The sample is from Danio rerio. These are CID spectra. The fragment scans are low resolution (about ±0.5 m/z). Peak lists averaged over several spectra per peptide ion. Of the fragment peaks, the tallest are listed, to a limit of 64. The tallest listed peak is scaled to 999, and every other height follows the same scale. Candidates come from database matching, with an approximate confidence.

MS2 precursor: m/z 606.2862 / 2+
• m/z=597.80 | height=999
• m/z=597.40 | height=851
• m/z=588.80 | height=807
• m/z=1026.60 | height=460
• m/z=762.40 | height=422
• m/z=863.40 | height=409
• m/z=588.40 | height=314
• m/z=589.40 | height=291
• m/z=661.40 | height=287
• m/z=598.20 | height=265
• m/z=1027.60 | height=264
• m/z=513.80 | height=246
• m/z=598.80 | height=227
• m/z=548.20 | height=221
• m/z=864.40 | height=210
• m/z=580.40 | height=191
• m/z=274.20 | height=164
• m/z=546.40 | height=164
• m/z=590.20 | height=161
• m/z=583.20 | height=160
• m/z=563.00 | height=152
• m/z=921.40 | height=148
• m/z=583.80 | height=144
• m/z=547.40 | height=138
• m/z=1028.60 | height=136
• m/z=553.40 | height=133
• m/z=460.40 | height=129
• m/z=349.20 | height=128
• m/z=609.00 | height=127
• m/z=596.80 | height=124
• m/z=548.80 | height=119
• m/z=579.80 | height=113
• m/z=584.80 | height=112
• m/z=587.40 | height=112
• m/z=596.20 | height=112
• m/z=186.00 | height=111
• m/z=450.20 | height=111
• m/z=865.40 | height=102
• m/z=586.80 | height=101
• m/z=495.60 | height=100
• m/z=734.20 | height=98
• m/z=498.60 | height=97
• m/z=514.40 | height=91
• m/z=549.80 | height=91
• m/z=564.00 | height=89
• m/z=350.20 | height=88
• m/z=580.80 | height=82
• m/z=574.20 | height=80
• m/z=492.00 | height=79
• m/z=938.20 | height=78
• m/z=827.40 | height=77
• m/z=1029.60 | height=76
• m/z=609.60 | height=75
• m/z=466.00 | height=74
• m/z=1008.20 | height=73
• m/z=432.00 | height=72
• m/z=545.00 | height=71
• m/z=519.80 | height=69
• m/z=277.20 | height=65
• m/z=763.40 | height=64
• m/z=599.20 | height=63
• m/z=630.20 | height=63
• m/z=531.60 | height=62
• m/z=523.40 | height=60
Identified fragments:
* 186.00 = b2
* 274.20 = y2
* 349.20 = b3
* 450.20 = b4
* 460.40 = y4
* 513.80 = y9++
* 597.40 = precursor-H2O++
* 661.40 = y6
* 762.40 = y7
* 763.40 = y7 13C
* 863.40 = y8
* 864.40 = y8 13C
* 921.40 = b9-NH3
* 1026.60 = y9
* 1027.60 = y9 13C
Proposed sequence: GQYTTNSGEVR
Match probability: 0.99
Alternative assignments: none close
Formula: C49H78N16O20
Monoisotopic mass: 1210.5578 Da
Share of listed intensity explained: 35%
Cleavages seen: 6 of 10
Residues whose order the peaks leave open: G1-Q2, N6-S7, G8-E9, V10-R11